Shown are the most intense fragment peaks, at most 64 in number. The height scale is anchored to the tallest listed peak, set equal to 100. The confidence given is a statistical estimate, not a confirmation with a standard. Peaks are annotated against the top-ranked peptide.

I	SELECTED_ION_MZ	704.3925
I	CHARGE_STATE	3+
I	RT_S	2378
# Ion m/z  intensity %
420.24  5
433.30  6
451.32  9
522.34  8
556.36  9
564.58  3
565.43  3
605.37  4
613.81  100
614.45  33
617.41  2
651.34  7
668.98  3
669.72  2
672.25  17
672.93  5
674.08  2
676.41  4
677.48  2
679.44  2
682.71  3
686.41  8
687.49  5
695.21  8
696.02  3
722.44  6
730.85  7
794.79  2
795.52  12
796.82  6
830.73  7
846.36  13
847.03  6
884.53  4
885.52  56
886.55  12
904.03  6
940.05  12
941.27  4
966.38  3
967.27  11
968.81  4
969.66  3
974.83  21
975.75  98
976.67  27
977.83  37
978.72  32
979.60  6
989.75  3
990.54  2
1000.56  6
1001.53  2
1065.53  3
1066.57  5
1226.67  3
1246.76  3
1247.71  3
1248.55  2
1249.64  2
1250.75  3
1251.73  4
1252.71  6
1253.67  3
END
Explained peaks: 451.32 -> y1 +K(tmtpro) | 522.34 -> y2 +A | 722.44 -> y4 +AE | 885.52 -> y5 +Y | 1000.56 -> y6 +N(deam) | 846.36 -> y9++ +VC(cam)K(tmtpro) | 420.24 -> b1 +(tmtpro)-D | 679.44 -> b3 +VC(cam) | 556.36 -> b4++ +K(tmtpro) | 1226.67 -> b5 +N(deam) | 613.81 -> b5++ | 695.21 -> b6++ +Y | 730.85 -> b7++ +A | 795.52 -> b8++ +E | 433.30 -> y1-H2O | 686.41 -> b6-H2O++ | 886.55 -> y5 13C | 1001.53 -> y6 13C
First choice: (tmtpro)-DVC(cam)K(tmtpro)N(deam)YAEAK(tmtpro), firm
Calculated monoisotopic mass: 2110.1550 Da; Error: +0.3 ppm; Matched intensity: 39%; Bond coverage: 8 of 9; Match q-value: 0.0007; Source protein: Albumin (ALB, P02768); Taxon: Homo sapiens; Observed mass: 2110.156 Da

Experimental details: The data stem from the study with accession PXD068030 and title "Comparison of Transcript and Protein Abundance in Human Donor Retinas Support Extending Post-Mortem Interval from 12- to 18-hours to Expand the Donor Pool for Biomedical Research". The biological source of the sample is Homo sapiens. Conditions of this sample: material: retina (macular punch inferior to fovea); mixed in multiplex: post-mortem interval 12 h and 18 h, 7 donors; fraction: high pH fraction 26% acetonitrile. Protein cleavage by trypsin. Setup: Orbitrap Eclipse, CID. Low-resolution MS/MS; allow 0.5 m/z on fragment masses.